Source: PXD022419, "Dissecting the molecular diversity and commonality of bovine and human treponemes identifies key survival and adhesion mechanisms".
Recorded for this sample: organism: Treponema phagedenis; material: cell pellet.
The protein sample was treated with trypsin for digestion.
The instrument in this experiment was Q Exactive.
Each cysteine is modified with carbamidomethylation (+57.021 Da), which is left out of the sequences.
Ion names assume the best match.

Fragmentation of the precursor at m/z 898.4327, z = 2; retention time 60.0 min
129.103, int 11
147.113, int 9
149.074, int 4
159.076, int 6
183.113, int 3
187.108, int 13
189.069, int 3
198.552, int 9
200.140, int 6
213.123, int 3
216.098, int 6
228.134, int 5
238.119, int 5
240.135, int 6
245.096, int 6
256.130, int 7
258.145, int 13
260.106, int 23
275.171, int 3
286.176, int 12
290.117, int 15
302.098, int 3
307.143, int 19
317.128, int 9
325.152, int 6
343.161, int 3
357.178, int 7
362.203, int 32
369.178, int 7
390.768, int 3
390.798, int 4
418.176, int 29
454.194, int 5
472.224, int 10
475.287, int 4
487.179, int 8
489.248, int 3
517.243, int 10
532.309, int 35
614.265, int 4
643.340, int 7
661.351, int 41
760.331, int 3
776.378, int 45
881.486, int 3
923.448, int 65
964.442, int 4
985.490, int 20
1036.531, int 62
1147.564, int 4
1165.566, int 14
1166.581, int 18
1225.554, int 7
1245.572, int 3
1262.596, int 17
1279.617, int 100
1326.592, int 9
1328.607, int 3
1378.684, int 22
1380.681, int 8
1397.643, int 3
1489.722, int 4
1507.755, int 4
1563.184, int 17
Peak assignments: 147.11 y1 +K, 275.17 y2 +Q, 362.20 y3 +S, 475.29 y4 +L, 532.31 y5 +G, 661.35 y6 +E, 776.38 y7 +D, 923.45 y8 +F, 1036.53 y9 +L, 1165.57 y10 +E, 1279.62 y11 +N, 1378.68 y12 +V, 159.08 b2 +TG, 290.12 b3 +M, 418.18 b4 +Q, 517.24 b5 +V, 760.33 b7 +NE, 129.10 y1-H2O, 258.15 y2-NH3, 643.34 y6-H2O, 1147.56 y10-H2O, 1262.60 y11-NH3, 1489.72 y13-NH3, 614.27 b6-NH3, 489.25 a5, 189.07 internal GM, 200.14 internal QV-CO, 216.10 internal SQ, 228.13 internal QV, 260.11 internal MQ, 302.10 internal DEG, 317.13 internal GMQ, 325.15 internal VNE-H2O, 343.16 internal VNE, 357.18 internal NEL
Likeliest peptide: TGMQVNELFDEGLSQK, firm, 99%
Modified residues: none; Theoretical neutral mass: 1794.8458 Da; Mass error: +2.8 ppm; Measured neutral mass: 1794.851 Da; Termini: one end was not made by the enzyme; Stretches of unproven order: T1-G2